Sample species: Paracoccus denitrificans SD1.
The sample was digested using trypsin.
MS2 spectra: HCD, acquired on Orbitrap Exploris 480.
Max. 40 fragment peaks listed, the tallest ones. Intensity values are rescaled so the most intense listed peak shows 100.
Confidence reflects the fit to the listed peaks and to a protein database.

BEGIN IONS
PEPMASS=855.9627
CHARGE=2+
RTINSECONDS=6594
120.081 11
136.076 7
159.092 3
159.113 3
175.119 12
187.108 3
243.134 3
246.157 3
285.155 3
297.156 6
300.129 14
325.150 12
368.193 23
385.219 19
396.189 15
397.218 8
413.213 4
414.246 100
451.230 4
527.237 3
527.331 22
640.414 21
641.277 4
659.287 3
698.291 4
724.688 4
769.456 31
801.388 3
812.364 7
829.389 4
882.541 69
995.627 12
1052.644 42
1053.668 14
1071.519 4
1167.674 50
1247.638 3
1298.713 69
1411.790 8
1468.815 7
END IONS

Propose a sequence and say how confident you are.
AGNGLMDGILELIPAAR, 0.99

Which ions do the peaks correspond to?
175.119 y1, 246.157 y2, 414.246 y4, 527.331 y5, 640.414 y6, 769.456 y7, 882.541 y8, 995.627 y9, 1052.644 y10, 1167.674 y11, 1298.713 y12, 1411.790 y13, 1468.815 y14, 300.129 b4, 413.213 b5, 659.287 b7, 829.389 b9, 1071.519 b11, 397.218 y4-NH3, 396.189 b5-NH3, 641.277 b7-H2O, 698.291 b8-H2O, 812.364 b9-NH3, 385.219 a5, 801.388 a9, 243.134 int(LE), 285.155 int(NGL)

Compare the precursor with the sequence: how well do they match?
-1.5 ppm, based on a calculated m/z of 855.9640.

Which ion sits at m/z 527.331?
m/z 527.331 represents y5, namely the last 5 residues (IPAAR), charge 1+.